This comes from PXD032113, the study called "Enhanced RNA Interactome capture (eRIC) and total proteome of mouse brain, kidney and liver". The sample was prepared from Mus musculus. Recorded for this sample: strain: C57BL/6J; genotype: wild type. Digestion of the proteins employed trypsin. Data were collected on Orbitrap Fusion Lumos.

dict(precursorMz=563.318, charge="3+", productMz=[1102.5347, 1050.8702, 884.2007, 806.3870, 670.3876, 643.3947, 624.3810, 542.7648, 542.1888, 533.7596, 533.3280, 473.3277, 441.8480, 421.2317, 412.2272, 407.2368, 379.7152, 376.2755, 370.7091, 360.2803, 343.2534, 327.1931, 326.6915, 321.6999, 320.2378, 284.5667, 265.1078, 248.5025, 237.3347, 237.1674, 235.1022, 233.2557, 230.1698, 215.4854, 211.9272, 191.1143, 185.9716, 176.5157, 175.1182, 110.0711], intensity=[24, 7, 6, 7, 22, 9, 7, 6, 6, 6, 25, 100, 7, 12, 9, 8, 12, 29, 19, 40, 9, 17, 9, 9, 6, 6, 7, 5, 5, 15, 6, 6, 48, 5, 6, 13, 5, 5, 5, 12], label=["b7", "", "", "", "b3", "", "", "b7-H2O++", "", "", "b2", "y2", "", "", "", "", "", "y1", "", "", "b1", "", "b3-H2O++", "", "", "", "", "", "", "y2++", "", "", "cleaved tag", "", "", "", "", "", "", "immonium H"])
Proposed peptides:
1. (+229.16)-LW(+3.99)HSTEDIPK(+229.16)	0.90
Elemental formula: C71[13C]8H124N16[15N]2O22
Calculated mass: 1686.9347 Da
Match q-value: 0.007
Protein: Large ribosomal subunit protein mL37 (Mrpl37, Q921S7)